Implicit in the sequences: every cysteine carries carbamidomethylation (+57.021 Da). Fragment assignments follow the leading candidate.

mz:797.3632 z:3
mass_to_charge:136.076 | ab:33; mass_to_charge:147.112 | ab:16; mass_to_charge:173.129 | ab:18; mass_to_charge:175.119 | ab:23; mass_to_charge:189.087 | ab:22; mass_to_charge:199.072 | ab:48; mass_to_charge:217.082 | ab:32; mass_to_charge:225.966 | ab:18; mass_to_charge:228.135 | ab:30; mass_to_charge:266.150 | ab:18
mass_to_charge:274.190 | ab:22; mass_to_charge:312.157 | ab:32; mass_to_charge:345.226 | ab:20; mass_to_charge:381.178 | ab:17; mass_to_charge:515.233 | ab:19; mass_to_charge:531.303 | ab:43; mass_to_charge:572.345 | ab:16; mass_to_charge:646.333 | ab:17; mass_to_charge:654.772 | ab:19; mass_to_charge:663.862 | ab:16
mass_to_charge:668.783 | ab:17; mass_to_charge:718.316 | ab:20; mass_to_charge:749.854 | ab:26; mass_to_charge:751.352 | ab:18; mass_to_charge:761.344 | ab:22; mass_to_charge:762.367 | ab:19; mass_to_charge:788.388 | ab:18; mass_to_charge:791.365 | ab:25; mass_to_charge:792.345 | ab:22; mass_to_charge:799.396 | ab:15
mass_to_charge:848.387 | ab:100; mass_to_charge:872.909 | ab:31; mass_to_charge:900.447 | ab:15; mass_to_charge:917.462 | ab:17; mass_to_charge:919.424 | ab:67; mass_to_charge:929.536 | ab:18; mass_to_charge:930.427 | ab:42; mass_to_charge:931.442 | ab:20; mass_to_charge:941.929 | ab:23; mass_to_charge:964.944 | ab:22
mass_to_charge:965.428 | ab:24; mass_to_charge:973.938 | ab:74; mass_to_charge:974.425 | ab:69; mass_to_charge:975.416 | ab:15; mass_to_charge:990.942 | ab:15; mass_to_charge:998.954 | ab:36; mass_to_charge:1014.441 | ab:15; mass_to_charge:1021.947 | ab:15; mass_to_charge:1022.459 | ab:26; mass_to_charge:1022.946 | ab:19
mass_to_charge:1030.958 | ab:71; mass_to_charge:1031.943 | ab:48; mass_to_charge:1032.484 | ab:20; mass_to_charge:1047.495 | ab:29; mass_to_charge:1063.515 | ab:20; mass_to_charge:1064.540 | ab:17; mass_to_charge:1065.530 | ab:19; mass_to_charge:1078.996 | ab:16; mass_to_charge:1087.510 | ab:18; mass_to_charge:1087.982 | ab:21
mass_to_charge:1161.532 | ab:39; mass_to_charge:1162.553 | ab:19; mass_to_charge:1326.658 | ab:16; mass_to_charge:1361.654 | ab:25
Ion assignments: y1 +R at 175.119 | y3 +GI at 345.226 | y4 +W at 531.303 | y5 +D at 646.333 | y6 +D at 761.344 | y6^2 at 381.178 | y7 +S at 848.387 | y8 +A at 919.424 | y9 +Q at 1047.495 | y10 +N at 1161.532 | y12 +SI at 1361.654 | y13^2 +H at 749.854 | y14^2 +V at 799.396 | y15^2 +M[Oxidation] at 872.909 | y16^2 +N[Deamidated] at 930.427 | y17^2 +S at 973.938 | y18^2 +N at 1030.958 | y19^2 +L at 1087.510 | b2 +ES at 217.082 | y9-18^2 at 515.233 | y17-18^2 at 964.944 | y17-17^2 at 965.428 | y18-64^2 at 998.954 | y18-18^2 at 1021.947 | y18-17^2 at 1022.459 | y19-17^2 at 1078.996 | b2-18 at 199.072 | b3-18 at 312.157 | b18-18^2 at 1014.441 | a2 at 189.087 | prec-18^3 at 791.365 | internal LN at 228.135
Best match: ESLNSN[Deamidated]M[Oxidation]VHSINQASDDWGIR [99%]
Theoretical neutral mass: 2389.0605 Da | Explained intensity: 61% | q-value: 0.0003 | Stretches of unproven order: E1-S2, S10-I11, G19-I20

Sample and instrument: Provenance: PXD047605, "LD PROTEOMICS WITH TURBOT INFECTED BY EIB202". The sample under study is from Scophthalmus maximus. Proteins were digested with trypsin. Acquisition: HCD on Q Exactive HF.